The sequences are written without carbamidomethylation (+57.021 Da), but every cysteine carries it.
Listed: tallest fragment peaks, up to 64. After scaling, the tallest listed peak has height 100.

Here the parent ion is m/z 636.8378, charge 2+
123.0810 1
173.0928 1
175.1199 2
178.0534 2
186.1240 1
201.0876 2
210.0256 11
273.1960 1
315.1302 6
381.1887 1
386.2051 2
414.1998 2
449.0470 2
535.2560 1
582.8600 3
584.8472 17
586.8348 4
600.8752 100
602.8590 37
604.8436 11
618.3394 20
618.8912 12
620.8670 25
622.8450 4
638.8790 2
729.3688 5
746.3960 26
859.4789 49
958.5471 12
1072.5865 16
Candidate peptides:
- AENVLQGSWLR (0.99)
Monoisotopic mass: 1271.6622 Da; Error: -0.9 ppm; Explained intensity: 38%; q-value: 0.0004; Protein: Terpene cyclase/mutase family member (CHLRE_01g011100v5, A0A2K3E5J2); Protein's organism: Chlamydomonas reinhardtii; Precursor neutral mass: 1271.661 Da; Order not shown by the fragments: A1-E2, G7-L10
What each peak is: a2 (173.0928) | y1 (175.1199) | b2 (201.0876) | b3 (315.1302) | a4 (386.2051) | b4 (414.1998) | y5 (618.3394) | y6-NH3 (729.3688) | y6 (746.3960) | y7 (859.4789) | y8 (958.5471) | y9 (1072.5865)

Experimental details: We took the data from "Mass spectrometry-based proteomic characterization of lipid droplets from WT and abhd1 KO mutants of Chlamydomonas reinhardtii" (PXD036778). The biological source of the sample is Chlamydomonas reinhardtii. Sample details: material: isolated lipid droplets; treatment: nitrogen starvation; genotype: wild type. The sample was digested using trypsin. Instrument of acquisition: Q Exactive HF.